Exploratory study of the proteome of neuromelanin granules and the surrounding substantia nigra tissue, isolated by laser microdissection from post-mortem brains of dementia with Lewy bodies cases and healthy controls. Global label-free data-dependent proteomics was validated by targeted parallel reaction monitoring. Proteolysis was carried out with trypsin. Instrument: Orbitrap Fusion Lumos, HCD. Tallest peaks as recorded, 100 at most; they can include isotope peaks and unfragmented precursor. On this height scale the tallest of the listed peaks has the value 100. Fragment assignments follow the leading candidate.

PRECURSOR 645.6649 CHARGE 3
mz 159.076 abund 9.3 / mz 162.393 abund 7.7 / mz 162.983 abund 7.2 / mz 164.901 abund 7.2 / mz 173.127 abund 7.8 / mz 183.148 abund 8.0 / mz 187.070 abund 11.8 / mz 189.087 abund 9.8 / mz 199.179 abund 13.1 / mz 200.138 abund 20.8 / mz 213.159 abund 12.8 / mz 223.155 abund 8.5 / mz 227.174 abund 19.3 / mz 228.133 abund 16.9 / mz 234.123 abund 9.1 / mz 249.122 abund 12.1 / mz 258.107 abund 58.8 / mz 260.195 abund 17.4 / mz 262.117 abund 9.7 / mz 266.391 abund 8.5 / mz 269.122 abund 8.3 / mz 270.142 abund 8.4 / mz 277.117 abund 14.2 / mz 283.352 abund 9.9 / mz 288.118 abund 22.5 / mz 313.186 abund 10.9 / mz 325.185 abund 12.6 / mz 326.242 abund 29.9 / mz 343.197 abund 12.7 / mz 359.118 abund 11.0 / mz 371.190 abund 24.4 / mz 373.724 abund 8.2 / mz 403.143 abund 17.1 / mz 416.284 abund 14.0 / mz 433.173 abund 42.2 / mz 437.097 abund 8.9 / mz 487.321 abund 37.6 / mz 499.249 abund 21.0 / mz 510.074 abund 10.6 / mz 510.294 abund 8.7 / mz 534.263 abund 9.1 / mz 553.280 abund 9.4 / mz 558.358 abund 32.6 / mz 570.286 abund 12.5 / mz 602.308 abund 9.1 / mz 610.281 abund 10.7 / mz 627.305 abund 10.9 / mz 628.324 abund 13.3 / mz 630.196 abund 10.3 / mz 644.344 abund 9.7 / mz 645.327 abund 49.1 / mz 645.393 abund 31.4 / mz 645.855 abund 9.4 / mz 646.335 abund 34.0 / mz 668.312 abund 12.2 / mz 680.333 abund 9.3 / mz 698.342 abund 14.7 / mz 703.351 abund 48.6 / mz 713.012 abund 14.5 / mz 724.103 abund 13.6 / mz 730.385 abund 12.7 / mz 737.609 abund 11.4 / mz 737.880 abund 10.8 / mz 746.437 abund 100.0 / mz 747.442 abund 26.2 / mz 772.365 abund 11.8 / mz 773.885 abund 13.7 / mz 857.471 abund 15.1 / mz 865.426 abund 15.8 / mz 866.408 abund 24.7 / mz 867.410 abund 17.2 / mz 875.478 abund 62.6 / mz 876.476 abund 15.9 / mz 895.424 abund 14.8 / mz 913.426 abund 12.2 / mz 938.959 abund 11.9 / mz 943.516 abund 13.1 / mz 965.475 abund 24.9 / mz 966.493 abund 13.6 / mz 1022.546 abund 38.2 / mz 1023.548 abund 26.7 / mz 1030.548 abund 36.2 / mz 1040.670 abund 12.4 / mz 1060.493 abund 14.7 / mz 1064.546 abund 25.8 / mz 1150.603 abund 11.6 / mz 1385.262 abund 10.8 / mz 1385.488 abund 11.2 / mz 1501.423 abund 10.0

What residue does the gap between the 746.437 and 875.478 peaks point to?
Delta = 129.041; match: glutamate (E) (residue mass 129.043).

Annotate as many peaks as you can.
260.195 is y_2 +LK, 416.284 is y_3 +K[Formyl], 487.321 is y_4 +A, 558.358 is y_5 +A, 746.437 is y_7 +TS, 373.724 is y_7^2, 875.478 is y_8 +E, 1022.546 is y_9 +F, 1150.603 is y_10 +Q, 187.070 is b_2 +AD, 258.107 is b_3 +A, 371.190 is b_4 +L, 499.249 is b_5 +Q, 570.286 is b_6 +A, 627.305 is b_7 +G, 698.342 is b_8 +A, 913.426 is b_10 +SQ, 1060.493 is b_11 +F, 857.471 is y_8-18, 773.885 is y_15-18^2, 610.281 is b_7-17, 680.333 is b_8-18, 895.424 is b_10-18, 159.076 is a_2, 343.197 is a_4, 189.087 is internal-TS, 200.138 is internal-AK[Formyl]-28, 228.133 is internal-AK[Formyl], 249.122 is internal-FE-28, 277.117 is internal-FE, 313.186 is internal-ALQ, 747.442 is y_7 M+1, 876.476 is y_8 M+1, 1023.548 is y_9 M+1

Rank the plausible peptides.
ADALQAGASQFETSAAK[Formyl]LK [90%]

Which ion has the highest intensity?
The m/z 746.437 peak is y_7, meaning the last 7 residues (TSAAKLK), charge 1+.

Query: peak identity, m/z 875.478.
The peak at m/z 875.478 is assigned to y_8, which represents the last 8 residues (ETSAAKLK), charge 1+.